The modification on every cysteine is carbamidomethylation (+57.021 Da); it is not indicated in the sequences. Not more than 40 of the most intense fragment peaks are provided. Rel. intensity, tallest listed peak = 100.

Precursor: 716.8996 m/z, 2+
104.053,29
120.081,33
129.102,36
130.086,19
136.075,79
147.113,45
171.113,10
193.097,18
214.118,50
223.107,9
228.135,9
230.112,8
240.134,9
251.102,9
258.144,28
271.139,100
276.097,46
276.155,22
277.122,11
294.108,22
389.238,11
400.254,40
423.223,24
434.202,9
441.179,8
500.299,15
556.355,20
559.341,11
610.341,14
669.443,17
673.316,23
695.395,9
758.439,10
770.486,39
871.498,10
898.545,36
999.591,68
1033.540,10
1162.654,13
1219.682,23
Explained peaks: {"147.113": "y1 +K", "400.254": "y4 +PGV", "556.355": "y5 +R", "669.443": "y6 +L", "770.486": "y7 +T", "898.545": "y8 +Q", "999.591": "y9 +T", "500.299": "y9(2+)", "1162.654": "y10 +Y", "1219.682": "y11 +G", "610.341": "y11(2+)", "214.118": "b2 +(carb)-GL", "271.139": "b3 +G", "434.202": "b4 +Y", "1033.540": "b9", "129.102": "y1-H2O", "130.086": "y1-NH3", "171.113": "internal-LG", "230.112": "internal-TQ", "136.075": "imm Y"}
Peptide matches:
  (carb)-GLGYTQTLRPGVK - 0.99
Modified residues: carbamylation on the N-terminus
Chemical formula: C63H105N19O19
Calculated monoisotopic mass: 1431.7834 Da
Precursor error: +0.9 ppm
Intensity explained: 65%
Bond coverage: 9 of 12
Protein match: Non-selective voltage-gated ion channel VDAC3 (VDAC3, Q9Y277)
Residues: 244-256
Taxon: Homo sapiens
Observed mass: 1431.785 Da
Order not fixed by the main ion series: G1-L2, P10-V12

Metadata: Species: Homo sapiens. The sample: material: lung tissue; clinical group: lung squamous cell carcinoma tumor; method: label-free LC-MS/MS, Q Exactive, basic reversed-phase fractionation; fraction: bRPLC fraction 09. For these spectra the fragmentation method was HCD.